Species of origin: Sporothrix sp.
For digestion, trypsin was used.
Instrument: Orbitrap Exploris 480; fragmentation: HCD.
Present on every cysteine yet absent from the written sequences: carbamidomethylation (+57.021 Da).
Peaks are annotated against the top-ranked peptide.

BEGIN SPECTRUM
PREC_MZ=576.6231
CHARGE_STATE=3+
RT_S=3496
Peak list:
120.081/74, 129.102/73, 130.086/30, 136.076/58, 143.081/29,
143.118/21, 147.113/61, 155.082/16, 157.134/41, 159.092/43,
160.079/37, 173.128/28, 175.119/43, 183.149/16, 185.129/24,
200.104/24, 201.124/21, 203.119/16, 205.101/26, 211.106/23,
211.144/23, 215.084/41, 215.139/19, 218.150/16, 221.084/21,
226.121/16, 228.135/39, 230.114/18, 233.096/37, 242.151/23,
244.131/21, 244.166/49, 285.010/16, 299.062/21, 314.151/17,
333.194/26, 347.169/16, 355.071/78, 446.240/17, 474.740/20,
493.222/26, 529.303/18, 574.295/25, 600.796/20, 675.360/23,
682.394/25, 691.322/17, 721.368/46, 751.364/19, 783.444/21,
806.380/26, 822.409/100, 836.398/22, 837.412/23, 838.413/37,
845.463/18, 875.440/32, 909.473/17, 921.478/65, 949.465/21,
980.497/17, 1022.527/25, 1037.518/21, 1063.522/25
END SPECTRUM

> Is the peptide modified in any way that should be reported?
No modifications to list.

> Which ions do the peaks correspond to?
* 147.113 = y1 +K
* 333.194 = y2 +W
* 493.222 = y3 +C
* 836.398 = y6 +TEL
* 1063.522 = y8 +NL
* 600.796 = y9^2+ +H
* 228.135 = b2 +VQ
* 129.102 = y1-18
* 130.086 = y1-17
* 806.380 = y13-17^2+
* 211.106 = b2-17
* 875.440 = b8-17
* 159.092 = immonium W

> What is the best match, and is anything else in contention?
VQAQTHNLTELCWK [99%]
Probable second peptide in the scan: MTVTFQVGDR, 2+, precursor 577.29. Ions: y1 175.119, b2 233.096, y3 347.169, y4 446.240, y5 574.295, y6 721.368, y7 822.409, y8 921.478, y9 1022.527